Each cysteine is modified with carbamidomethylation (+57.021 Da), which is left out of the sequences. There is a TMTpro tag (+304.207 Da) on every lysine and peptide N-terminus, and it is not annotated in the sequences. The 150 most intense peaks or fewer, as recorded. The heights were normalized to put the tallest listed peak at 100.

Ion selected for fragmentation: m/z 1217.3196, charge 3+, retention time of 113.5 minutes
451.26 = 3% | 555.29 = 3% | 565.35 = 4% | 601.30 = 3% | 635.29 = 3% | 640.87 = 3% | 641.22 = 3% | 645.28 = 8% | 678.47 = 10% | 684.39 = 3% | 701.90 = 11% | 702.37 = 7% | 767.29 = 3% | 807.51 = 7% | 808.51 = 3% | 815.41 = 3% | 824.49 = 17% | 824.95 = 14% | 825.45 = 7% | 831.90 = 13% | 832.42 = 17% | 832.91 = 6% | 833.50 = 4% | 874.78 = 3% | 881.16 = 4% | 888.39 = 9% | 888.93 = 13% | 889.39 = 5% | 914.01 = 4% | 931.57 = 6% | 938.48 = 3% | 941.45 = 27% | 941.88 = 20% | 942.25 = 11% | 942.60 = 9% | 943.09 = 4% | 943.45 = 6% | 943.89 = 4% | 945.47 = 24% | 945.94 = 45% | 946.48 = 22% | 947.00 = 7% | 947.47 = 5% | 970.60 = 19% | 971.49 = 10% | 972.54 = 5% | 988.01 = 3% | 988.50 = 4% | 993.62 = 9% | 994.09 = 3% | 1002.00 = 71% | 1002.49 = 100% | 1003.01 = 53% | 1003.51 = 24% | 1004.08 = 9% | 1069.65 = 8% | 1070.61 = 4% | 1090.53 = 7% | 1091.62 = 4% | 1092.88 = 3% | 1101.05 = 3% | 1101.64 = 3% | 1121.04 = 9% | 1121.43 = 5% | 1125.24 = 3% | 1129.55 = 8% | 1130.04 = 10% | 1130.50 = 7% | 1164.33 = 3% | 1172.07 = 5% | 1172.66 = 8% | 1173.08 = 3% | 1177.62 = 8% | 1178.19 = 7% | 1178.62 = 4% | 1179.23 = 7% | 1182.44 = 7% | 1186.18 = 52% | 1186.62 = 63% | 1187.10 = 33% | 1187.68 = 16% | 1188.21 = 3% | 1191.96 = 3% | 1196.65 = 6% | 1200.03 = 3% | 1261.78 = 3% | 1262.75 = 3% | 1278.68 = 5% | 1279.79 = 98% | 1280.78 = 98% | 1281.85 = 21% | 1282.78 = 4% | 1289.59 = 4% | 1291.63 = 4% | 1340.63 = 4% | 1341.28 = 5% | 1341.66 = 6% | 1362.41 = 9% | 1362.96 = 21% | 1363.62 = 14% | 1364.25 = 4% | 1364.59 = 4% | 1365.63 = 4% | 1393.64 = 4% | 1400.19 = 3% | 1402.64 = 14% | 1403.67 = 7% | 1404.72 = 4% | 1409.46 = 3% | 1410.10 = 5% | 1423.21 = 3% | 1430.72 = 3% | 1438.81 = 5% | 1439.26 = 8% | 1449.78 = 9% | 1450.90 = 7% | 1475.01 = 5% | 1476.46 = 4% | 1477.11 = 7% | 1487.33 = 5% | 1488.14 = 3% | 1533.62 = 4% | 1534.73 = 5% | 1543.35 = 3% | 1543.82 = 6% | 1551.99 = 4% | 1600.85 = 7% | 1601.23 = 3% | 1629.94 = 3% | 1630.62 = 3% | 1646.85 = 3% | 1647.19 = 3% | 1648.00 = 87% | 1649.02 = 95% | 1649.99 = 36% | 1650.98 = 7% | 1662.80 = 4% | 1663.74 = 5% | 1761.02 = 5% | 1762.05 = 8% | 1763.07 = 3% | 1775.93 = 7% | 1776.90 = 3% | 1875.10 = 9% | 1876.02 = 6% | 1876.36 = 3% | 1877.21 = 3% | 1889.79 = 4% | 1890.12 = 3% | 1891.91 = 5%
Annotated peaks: y1 at 451.26; y2 at 565.35; y3 at 678.47; y4 at 807.51; y5 at 970.60; y6 at 1069.65; y8 at 1279.79; y10 at 1449.78; y12 at 1648.00; y12^2 at 824.49; y13 at 1761.02; y14 at 1875.10; y20^2 at 1280.78; b2 at 555.29; b3 at 684.39; b7 at 1090.53; b9 at 1289.59; b9^2 at 645.28; b10 at 1402.64; b10^2 at 701.90; b12 at 1662.80; b12^2 at 831.90; b13 at 1775.93; b13^2 at 888.93; b14 at 1889.79; b14^2 at 945.94; b15^2 at 1002.49; b18^2 at 1130.04; b19^2 at 1186.18; b18-17^2 or b18-18^2 at 1121.04; y4+i at 808.51; y5+i at 971.49; y6+i at 1070.61; b7+i at 1091.62; b10+i at 1403.67; y10+i at 1450.90; y12+i at 1649.02; b13+i at 1776.90; y14+i at 1876.02
Peptide: HLEGM[+15.9949]SDQAIMELNLPTGIPIVYELNK (98%)
Modifications: oxidation on M5; Calculated mass: 3648.9392 Da; Bonds covered: 18 of 26; From protein: Phosphoglycerate mutase (PGAM2, G7MLE5); Taxon: Macaca mulatta; Measured neutral mass: 3648.937 Da

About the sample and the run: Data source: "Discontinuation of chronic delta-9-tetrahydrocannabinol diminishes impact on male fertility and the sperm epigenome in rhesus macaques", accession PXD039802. The sample derives from Macaca mulatta. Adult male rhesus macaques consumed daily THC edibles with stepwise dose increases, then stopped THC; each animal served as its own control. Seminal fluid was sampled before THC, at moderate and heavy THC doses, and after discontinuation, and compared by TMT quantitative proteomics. The sample: run type: fraction series; material: seminal fluid; mixed conditions: pre-THC, moderate THC, heavy THC and post-discontinuation samples plus pooled reference. The protease used was trypsin. Acquired on Orbitrap Fusion. Fragment m/z values are accurate only to about 0.5.